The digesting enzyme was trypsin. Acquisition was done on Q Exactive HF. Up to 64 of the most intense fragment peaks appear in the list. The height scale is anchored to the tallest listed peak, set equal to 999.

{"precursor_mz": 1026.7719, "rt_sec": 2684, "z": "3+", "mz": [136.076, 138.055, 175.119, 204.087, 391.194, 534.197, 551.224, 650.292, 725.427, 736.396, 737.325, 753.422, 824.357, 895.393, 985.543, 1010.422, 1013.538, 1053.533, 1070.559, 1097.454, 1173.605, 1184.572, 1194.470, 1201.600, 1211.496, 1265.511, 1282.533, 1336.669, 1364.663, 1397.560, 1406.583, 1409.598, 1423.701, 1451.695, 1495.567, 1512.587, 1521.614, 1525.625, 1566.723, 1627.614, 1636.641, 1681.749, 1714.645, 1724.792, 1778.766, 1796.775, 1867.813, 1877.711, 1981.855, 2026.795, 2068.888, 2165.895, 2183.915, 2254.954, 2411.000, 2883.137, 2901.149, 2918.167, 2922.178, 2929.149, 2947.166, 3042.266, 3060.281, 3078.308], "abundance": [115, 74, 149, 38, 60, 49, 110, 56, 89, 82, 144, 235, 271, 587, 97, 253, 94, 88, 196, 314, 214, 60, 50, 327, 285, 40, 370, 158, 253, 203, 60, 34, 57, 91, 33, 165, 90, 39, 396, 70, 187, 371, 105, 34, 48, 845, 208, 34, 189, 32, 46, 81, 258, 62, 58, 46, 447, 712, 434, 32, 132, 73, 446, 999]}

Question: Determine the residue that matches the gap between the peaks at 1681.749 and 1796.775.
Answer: Spacing 115.026 -> aspartate (D), residue mass 115.027.

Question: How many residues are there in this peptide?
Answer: It contains 24 residues.

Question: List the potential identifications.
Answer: [TMTpro]-RYEPYGMYSDDDANSDASSVC[Carbamidomethyl]SER
Est. probability: 99%

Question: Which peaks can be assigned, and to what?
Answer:
136.076: imm Y
175.119: y1+
391.194: y3+
534.197: y4-NH3+
551.224: y4+
650.292: y5+
725.427: a3+
736.396: b3-NH3+
737.325: y6+
753.422: b3+
824.357: y7+
895.393: y8+
985.543: a5+
1010.422: y9+
1013.538: b5+
1053.533: b6-NH3+
1070.559: b6+
1097.454: y10+
1173.605: a7+
1184.572: b7-NH3+
1194.470: y11-NH3+
1201.600: b7+
1211.496: y11+
1265.511: y12-NH3+
1282.533: y12+
1336.669: a8+
1364.663: b8+
1397.560: y13+
1423.701: a9+
1451.695: b9+
1495.567: y14-NH3+
1512.587: y14+
1566.723: b10+
1627.614: y15+
1681.749: b11+
1714.645: y16+
1778.766: b12-H2O+
1796.775: b12+
1867.813: b13+
1877.711: y17+
1981.855: b14+
2068.888: b15+
2165.895: b16-H2O+
2183.915: b16+
2254.954: b17+
2411.000: b19-H2O+
3078.308: parent+

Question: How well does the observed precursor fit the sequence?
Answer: The deviation from the calculated m/z of 1026.7719 is 0.0 ppm.

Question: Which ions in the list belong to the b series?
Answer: b3, b5, b6, b7, b8, b9, b10, b11, b12, b13, b14, b15, b16 and b17.

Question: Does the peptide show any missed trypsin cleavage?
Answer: 1 (after R1).

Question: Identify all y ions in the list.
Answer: y1, y3, y4, y5, y6, y7, y8, y9, y10, y11, y12, y13, y14, y15, y16 and y17.